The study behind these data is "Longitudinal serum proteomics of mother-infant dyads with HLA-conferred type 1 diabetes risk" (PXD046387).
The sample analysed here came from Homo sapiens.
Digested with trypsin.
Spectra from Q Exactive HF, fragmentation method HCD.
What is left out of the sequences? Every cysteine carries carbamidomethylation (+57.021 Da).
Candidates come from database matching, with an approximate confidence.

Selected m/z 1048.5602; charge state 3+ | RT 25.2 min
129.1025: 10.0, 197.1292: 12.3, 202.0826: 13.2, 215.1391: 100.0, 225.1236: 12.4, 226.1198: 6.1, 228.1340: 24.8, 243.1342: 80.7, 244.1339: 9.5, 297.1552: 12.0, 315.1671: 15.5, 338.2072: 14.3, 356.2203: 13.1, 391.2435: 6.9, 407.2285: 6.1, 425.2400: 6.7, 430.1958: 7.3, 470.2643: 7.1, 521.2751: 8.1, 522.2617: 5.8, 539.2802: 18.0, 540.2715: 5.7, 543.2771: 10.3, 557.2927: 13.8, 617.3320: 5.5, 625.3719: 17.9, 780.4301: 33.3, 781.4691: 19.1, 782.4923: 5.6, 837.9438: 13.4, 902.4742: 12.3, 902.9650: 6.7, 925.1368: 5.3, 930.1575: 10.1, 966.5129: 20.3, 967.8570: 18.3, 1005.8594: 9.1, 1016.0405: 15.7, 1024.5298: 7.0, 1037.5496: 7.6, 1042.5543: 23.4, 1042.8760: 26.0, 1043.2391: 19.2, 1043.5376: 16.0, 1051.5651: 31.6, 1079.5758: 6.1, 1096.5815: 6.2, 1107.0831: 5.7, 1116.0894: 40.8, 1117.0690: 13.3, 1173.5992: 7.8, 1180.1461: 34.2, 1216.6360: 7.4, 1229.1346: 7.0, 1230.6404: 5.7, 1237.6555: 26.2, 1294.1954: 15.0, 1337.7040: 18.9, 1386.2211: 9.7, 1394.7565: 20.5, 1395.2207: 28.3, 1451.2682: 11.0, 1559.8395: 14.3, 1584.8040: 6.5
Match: EILNSLDKEAVKEDNLVHWERPQRPK, 0.99
Mods: none; Molecular formula: C138H223N41O43; Share of listed intensity explained: 79%; Bond coverage: 17 of 25; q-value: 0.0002; From protein: Pregnancy zone protein (PZP, P20742)
Marked peaks:
129.1025: y1-H2O
202.0826: internal-NS
215.1391: a2
225.1236: b2-H2O
226.1198: internal-PQ
228.1340: internal-LN
243.1342: b2
297.1552: internal-LNS-H2O
315.1671: internal-LNS
338.2072: b3-H2O
356.2203: b3
391.2435: y6 2+
430.1958: internal-NSLD
470.2643: b4
539.2802: b5-H2O
540.2715: b5-NH3
557.2927: b5
617.3320: y9 2+
625.3719: y5
780.4301: y12 2+
781.4691: y6
837.9438: y13 2+
902.4742: y14 2+
930.1575: y23 3+
966.5129: y15 2+
1016.0405: y16 2+
1024.5298: b18 2+
1042.5543: b9
1042.8760: p-NH3 3+
1051.5651: y17 2+
1079.5758: y8-NH3
1096.5815: y8
1107.0831: y18-H2O 2+
1116.0894: y18 2+
1173.5992: b20-NH3 2+
1180.1461: y19 2+
1216.6360: y9-NH3
1229.1346: y20-NH3 2+
1237.6555: y20 2+
1294.1954: y21 2+
1337.7040: y22 2+
1386.2211: y23-NH3 2+
1451.2682: y24 2+
1559.8395: y12
1584.8040: b14